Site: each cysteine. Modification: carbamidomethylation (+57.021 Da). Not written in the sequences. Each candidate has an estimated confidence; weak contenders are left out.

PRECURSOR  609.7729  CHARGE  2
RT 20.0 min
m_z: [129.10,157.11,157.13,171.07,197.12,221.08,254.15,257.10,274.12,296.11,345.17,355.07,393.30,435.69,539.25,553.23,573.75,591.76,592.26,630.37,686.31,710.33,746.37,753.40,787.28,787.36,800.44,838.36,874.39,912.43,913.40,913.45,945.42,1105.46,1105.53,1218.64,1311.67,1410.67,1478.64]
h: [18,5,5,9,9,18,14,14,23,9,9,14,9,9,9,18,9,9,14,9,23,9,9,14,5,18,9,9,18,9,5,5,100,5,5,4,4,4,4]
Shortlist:
  LCASTFCGFR: secure, 99%
Mods: only the fixed ones
Molecular formula: C52H79N15O15S2
Theoretical neutral mass: 1217.5321 Da
Precursor mass error: -0.7 ppm
Explained intensity: 43%
Fragment assignments: 157.11 y1-H2O | 274.12 b2 | 553.23 y9++ | 686.31 y5 | 787.36 y6 | 874.39 y7 | 945.42 y8 | 1105.46 y9

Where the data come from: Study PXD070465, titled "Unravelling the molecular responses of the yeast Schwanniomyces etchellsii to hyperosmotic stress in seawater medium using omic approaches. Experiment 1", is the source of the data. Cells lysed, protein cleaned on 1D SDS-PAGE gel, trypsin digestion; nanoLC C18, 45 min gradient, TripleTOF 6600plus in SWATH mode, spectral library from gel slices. Recorded for this sample: organism: Schwanniomyces etchellsii; strain: CECT 11406; material: yeast cells. Proteolysis was carried out with trypsin. Run on TripleTOF 6600+.